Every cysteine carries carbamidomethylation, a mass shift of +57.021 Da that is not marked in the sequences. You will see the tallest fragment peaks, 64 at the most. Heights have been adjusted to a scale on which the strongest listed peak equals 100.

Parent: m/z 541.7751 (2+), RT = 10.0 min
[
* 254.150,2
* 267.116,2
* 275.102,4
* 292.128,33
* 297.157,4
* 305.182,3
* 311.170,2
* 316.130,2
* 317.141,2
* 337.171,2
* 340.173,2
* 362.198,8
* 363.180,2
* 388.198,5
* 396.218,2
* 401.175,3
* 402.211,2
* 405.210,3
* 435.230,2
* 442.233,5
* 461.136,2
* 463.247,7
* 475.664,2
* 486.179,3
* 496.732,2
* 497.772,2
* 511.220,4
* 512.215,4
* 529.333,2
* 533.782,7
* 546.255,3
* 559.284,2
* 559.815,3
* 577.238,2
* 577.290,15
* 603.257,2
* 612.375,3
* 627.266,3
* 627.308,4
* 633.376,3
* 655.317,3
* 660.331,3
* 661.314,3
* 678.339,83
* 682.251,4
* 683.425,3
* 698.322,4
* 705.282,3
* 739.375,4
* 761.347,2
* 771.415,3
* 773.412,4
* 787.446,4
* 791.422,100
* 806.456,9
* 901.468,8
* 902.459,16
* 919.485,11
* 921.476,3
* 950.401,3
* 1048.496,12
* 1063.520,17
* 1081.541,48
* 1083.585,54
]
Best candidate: YQITNTGGTK - 99%
Modified residues: none; Monoisotopic mass: 1081.5404 Da; Intensity explained: 54%; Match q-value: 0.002; Neutral mass: 1081.536 Da
Ion assignments:
  791.422 y8
  678.339 y7
  292.128 b2
  902.459 y9-NH3
  577.290 y6
  919.485 y9
  901.468 y9-H2O
  362.198 y4
  463.247 y5
  773.412 y8-H2O
  275.102 b2-NH3
  305.182 y3
  660.331 y7-H2O
  661.314 y7-NH3
  405.210 b3
  396.218 y8^2
  559.284 y6-H2O
  761.347 b7-NH3

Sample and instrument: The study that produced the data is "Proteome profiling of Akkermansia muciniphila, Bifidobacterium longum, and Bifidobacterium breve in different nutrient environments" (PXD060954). Taxonomy: Akkermansia muciniphila ATCC BAA-835. Sample details: strain: ATCC BAA-835; treatment: monoculture; medium: BHI base medium; material: cell pellet; time: 24 h. Proteolysis was carried out with trypsin. Instrument used: timsTOF Pro.